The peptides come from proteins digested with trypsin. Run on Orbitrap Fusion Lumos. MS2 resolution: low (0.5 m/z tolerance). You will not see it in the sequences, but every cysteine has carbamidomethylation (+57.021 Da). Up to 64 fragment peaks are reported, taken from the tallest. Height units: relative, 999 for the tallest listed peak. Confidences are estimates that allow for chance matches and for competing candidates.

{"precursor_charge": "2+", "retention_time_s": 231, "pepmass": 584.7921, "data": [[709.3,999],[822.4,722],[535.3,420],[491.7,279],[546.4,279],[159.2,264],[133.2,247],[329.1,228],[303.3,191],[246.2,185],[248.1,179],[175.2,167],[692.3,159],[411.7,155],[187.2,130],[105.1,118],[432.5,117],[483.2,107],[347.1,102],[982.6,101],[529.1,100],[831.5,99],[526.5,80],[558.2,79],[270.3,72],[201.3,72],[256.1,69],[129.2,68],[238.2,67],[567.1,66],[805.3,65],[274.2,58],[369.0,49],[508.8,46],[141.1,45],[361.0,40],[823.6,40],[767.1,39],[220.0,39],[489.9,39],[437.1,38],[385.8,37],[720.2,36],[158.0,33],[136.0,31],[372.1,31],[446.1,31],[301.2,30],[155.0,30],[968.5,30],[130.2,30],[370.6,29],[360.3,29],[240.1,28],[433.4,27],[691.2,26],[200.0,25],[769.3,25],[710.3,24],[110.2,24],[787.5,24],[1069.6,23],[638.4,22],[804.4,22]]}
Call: VSCLYNEKR
Confidence in the match: 50%
Not ruled out: VSCIYNEKR, 50%
Peak identities for the first candidate: 175.2 -> y1 | 303.3 -> y2 | 432.5 -> y3 | 546.4 -> y4 | 709.3 -> y5 | 822.4 -> y6 | 411.7 -> y6²⁺ | 982.6 -> y7 | 491.7 -> y7²⁺ | 1069.6 -> y8 | 535.3 -> y8²⁺ | 187.2 -> b2 | 347.1 -> b3 | 692.3 -> y5-NH3 | 804.4 -> y6-H2O | 526.5 -> y8-H2O²⁺ | 329.1 -> b3-H2O | 159.2 -> a2 | 136.0 -> immonium Y | 433.4 -> y3 isotope | 710.3 -> y5 isotope